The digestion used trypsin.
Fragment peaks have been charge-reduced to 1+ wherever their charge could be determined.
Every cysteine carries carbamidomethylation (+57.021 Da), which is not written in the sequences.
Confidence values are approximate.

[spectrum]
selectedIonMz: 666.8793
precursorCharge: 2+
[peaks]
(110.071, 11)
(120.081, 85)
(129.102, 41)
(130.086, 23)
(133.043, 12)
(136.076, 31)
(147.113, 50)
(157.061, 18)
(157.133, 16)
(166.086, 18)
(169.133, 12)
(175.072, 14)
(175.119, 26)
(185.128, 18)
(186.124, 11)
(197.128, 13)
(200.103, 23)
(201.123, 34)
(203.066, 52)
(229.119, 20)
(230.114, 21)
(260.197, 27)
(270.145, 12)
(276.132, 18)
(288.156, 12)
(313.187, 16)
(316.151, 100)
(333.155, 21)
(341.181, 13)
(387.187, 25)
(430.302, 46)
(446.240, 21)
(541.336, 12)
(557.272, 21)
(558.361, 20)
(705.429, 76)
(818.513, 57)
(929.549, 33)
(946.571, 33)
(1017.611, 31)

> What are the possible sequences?
SDLAQIFQGLLK - very high

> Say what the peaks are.
- 120.081: F immonium
- 129.102: y(1)-H2O
- 130.086: y(1)-NH3
- 147.113: y(1)
- 157.133: int. LA-CO
- 175.072: a(2)
- 185.128: int. LA
- 200.103: int. AQ
- 201.123: int. DL-CO
- 203.066: b(2)
- 229.119: int. DL
- 260.197: y(2)
- 276.132: int. FQ
- 288.156: a(3)
- 313.187: int. LAQ
- 316.151: b(3)
- 333.155: int. FQG
- 387.187: b(4)
- 430.302: y(4)
- 446.240: int. IFQG
- 541.336: y(5)-NH3
- 558.361: y(5)
- 705.429: y(6)
- 818.513: y(7)
- 929.549: y(8)-NH3
- 946.571: y(8)
- 1017.611: y(9)